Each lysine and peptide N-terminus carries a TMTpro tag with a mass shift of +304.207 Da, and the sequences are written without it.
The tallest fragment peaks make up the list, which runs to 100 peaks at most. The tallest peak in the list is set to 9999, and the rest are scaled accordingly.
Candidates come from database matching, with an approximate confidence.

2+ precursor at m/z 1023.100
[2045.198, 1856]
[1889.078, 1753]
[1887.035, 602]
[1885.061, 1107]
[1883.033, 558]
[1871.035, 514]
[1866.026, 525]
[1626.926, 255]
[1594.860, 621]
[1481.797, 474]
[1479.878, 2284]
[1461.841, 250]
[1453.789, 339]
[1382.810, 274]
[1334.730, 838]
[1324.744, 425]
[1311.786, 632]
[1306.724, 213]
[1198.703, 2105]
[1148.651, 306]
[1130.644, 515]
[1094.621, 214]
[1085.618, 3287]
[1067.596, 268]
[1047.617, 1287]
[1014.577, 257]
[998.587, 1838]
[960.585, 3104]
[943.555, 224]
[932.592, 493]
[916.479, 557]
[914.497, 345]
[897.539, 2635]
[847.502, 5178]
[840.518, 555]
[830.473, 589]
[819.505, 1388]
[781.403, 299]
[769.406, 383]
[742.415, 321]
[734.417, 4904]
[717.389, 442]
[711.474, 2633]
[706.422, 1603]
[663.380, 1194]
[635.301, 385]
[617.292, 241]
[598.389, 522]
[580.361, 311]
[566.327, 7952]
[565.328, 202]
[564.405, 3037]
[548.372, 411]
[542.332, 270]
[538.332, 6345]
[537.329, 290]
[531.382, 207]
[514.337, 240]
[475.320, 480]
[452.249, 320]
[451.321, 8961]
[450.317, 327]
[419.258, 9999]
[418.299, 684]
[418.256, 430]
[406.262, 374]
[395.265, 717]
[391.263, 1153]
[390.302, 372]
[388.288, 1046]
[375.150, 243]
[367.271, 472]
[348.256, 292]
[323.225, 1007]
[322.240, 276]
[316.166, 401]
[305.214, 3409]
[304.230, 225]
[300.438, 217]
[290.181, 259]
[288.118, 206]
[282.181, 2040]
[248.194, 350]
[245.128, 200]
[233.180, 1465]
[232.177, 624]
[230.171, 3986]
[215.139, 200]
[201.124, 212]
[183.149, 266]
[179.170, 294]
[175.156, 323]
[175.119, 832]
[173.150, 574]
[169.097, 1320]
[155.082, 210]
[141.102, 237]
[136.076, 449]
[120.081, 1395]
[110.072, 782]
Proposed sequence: NFPALLSTGEFLK
Certainty: secure
Chemical formula: C84[13C]14H155N17[15N]4O25 | Monoisotopic mass: 2044.1854 Da | Explained intensity: 74% | Measured neutral mass: 2044.185 Da | Order not shown by the fragments: none
Ions assigned:
m/z 120.081: imm F
m/z 141.102: internal-PA-CO
m/z 169.097: internal-PA
m/z 201.124: internal-LS
m/z 245.128: internal-FP
m/z 282.181: internal-PAL
m/z 288.118: internal-TGE
m/z 305.214: tag ion
m/z 316.166: internal-FPA
m/z 375.150: internal-STGE
m/z 391.263: a1
m/z 395.265: internal-PALL
m/z 419.258: b1
m/z 451.321: y1
m/z 538.332: a2
m/z 564.405: y2
m/z 566.327: b2
m/z 663.380: b3
m/z 706.422: a4
m/z 711.474: y3
m/z 717.389: b4-NH3
m/z 734.417: b4
m/z 819.505: a5
m/z 830.473: b5-NH3
m/z 840.518: y4
m/z 847.502: b5
m/z 897.539: y5
m/z 932.592: a6
m/z 943.555: b6-NH3
m/z 960.585: b6
m/z 998.587: y6
m/z 1047.617: b7
m/z 1085.618: y7
m/z 1198.703: y8
m/z 1311.786: y9
m/z 1334.730: b10
m/z 1479.878: y11
m/z 1481.797: b11
m/z 2045.198: parent

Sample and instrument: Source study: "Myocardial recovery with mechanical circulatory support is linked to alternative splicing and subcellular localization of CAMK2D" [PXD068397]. The origin of the sample is Homo sapiens. Heart tissue reduced/alkylated (TCEP, chloroacetamide), SP3 Lys-C/trypsin digestion, TiO2 then Fe-NTA phosphopeptide enrichment, TMTpro labelling, high-pH reversed-phase fractionation into 12 fractions, nanoLC C18 on Q Exactive HF-X, DDA top15 HCD. The sample was digested using trypsin. MS instrument: Q Exactive HF-X. Charge deconvolution was applied to those fragments whose charge was readable.